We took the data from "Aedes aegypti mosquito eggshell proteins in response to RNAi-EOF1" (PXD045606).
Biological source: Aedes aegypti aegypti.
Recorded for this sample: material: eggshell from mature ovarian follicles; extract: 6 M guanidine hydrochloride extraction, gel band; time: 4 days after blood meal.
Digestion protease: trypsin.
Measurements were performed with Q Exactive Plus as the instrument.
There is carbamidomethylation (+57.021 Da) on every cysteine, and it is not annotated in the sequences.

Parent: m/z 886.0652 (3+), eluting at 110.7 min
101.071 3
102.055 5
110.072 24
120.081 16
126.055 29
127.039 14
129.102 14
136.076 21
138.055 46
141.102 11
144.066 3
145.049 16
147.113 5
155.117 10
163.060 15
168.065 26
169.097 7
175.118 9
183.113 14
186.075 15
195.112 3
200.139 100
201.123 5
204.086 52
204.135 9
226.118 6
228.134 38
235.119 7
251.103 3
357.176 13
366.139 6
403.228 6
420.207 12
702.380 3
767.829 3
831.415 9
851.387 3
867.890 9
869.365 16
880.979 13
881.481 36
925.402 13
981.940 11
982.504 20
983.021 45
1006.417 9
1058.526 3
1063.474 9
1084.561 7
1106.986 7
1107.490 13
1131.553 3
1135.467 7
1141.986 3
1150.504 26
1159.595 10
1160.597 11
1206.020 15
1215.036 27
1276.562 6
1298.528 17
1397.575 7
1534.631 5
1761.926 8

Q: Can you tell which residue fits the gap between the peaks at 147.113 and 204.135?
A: The spacing comes out at 57.022. That corresponds to glycine (G), residue mass 57.021.

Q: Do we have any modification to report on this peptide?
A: No, there is none to report.

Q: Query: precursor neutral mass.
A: 2655.174 Da, the result of (m/z minus 1.00728) times 3.

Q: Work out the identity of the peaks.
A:
- a2+, 200.14
- b2+, 228.13
- y21++, 1215.04
- y20++, 1150.50
- immonium H, 110.07
- immonium Y, 136.08
- y11+, 1298.53
- y8+, 869.37
- y21-H2O++, 1206.02
- internal LS-H2O, 183.11
- y1-H2O+, 129.10
- y16++, 925.40
- y19++ iso1, 1107.49
- b3+, 357.18
- y4+, 420.21
- y17++, 981.94
- y18++, 1063.47
- y2+, 204.14
- y9+, 1006.42
- y15++, 867.89
- y10+, 1135.47
- y19++, 1106.99
- y12+, 1397.58
- y13+, 1534.63
- y1+, 147.11
- immonium E, 102.06
- internal LS, 201.12
- internal SY, 251.10
- y20-NH3++, 1141.99
- y13++, 767.83

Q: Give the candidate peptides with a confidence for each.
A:
1. NIESSYLDLSHVYEHGNYDSEGK (confidence 99%)

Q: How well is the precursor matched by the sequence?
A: The m/z should be 886.0648 in theory, so the error is +0.5 ppm.